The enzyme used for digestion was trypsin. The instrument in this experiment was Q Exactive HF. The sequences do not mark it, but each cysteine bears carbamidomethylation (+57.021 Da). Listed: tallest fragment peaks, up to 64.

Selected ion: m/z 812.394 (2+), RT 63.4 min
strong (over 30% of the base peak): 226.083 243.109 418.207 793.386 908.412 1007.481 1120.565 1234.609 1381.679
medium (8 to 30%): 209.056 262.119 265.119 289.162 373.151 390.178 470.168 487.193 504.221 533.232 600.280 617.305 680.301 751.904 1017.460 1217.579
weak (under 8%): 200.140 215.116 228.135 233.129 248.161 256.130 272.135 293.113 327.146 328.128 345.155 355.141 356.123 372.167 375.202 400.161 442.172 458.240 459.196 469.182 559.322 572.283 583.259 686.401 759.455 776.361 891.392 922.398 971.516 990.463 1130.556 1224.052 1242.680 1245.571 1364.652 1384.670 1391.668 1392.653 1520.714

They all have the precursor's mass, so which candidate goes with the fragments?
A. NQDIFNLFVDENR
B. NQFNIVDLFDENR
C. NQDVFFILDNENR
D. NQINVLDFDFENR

B (NQFNIVDLFDENR). Matched b and y ions stand at 5 for A, 14 for B, 4 for C and 5 for D.

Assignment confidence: 0.99
Fragment annotation:
- 1007.481: y8+
- 243.109: b2+
- 908.412: y7+
- 793.386: y6+
- 1381.679: y11+
- 1234.609: y10+
- 1120.565: y9+
- 226.083: b2-NH3+
- 418.207: y3+
- 390.178: b3+
- 680.301: y5+
- 504.221: b4+
- 262.119: int. FN
- 289.162: y2+
- 373.151: b3-NH3+
- 533.232: y4+
- 617.305: b5+
- 487.193: b4-NH3+
- 600.280: b5-NH3+
- 1217.579: y10-NH3+
- 1364.652: y11-NH3+
- 372.167: b3-H2O+
- 891.392: y7-NH3+
- 272.135: y2-NH3+
- 200.140: int. NI-CO
- 375.202: int. FNI
- 215.116: a2+
- 990.463: y8-NH3+
- 228.135: int. NI
- 776.361: y6-NH3+